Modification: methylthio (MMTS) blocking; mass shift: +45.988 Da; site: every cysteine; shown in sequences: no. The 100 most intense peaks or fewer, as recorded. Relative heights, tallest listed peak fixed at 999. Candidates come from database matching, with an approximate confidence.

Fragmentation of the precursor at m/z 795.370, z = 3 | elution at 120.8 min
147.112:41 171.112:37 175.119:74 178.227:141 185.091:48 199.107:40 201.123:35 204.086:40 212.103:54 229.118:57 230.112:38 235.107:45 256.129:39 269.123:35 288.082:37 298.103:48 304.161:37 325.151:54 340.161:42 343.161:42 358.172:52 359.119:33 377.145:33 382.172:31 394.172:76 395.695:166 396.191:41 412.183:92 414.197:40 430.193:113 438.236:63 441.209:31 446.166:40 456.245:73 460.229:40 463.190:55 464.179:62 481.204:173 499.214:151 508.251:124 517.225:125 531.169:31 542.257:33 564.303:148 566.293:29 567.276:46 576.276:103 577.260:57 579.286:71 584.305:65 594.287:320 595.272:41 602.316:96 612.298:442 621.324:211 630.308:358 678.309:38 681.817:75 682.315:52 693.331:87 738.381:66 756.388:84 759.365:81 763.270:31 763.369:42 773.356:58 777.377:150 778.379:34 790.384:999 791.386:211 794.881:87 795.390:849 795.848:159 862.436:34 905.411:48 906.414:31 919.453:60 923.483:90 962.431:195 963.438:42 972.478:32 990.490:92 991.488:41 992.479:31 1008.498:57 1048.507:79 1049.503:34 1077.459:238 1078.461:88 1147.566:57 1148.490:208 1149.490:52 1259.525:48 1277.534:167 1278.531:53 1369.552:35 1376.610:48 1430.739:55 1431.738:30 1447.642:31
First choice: GATGATTTIYAVEADGDPNAGFER - 0.99
Modifications: none; Calculated monoisotopic mass: 2383.0928 Da; Cleavages seen: 15 of 23; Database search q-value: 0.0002; Taxon: Mus musculus; Order not shown by the fragments: G1-T3, G4-A5, T6-Y10, G21-F22
Marked peaks: y1 175.12; y2 304.16; y4 508.25; y5 579.29; y6 693.33; y7 790.38; y7^2 395.70; y8 905.41; y9 962.43; y10 1077.46; y11 1148.49; y12 1277.53; y13 1376.61; y14 1447.64; b3 230.11; b5 358.17; b11 1008.50; y7-17 773.36; y12-18 1259.53; b3-18 212.10; b4-18 269.12; b5-18 340.16; b6-18 441.21; b7-18 542.26; b9-18 756.39; b10-18 919.45; b11-18 990.49; int DGD 288.08; int ADGD 359.12; y7 isotope 791.39; y8 isotope 906.41; y9 isotope 963.44; b11-18 isotope 991.49; y10 isotope 1078.46; y11 isotope 1149.49; y12 isotope 1278.53

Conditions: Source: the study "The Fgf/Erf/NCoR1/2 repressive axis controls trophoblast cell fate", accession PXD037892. Biological source: Mus musculus. The protease used was trypsin. Dissociation method: HCD.